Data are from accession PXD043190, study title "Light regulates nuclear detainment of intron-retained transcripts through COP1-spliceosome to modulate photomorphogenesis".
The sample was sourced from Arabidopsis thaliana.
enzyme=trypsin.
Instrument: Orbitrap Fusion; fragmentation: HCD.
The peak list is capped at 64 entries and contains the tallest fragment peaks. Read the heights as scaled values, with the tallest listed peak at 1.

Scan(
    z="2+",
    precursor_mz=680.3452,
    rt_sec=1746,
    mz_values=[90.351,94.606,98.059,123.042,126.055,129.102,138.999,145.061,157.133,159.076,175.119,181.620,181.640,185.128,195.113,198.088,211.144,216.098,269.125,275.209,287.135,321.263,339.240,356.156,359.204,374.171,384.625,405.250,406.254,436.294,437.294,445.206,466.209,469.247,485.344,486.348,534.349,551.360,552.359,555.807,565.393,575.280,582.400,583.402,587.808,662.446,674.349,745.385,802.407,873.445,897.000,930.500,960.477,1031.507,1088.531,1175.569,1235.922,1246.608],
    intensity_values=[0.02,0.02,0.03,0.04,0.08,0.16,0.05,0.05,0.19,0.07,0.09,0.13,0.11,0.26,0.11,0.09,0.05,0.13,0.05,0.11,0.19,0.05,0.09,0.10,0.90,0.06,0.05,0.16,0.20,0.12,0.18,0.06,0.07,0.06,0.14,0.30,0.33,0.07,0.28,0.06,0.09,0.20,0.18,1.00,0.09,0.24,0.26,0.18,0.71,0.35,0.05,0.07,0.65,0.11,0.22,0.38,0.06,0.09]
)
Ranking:
- IASGASAGAVTDPSR (prob. 99%)
Modifications: none | Theoretical neutral mass: 1358.6790 Da | Mass error: -2.3 ppm | Cleavages seen: 12 of 14 | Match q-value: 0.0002 | Precursor neutral mass: 1358.676 Da | Cleavage: one end was not made by the enzyme | Order not shown by the fragments: T11-D12, P13-S14
Annotation: int. SG = 145.061, a2 = 157.133, int. AS = 159.076, y1 = 175.119, b2 = 185.128, int. ASG-H2O = 198.088, int. ASG = 216.098, int. ASGA = 287.135, y3 = 359.204, b6-H2O = 469.247, y5 = 575.280, y6 = 674.349, y7 = 745.385, y8 = 802.407, y9 = 873.445, y10 = 960.477, y11 = 1031.507, y12 = 1088.531, y13 = 1175.569, y14 = 1246.608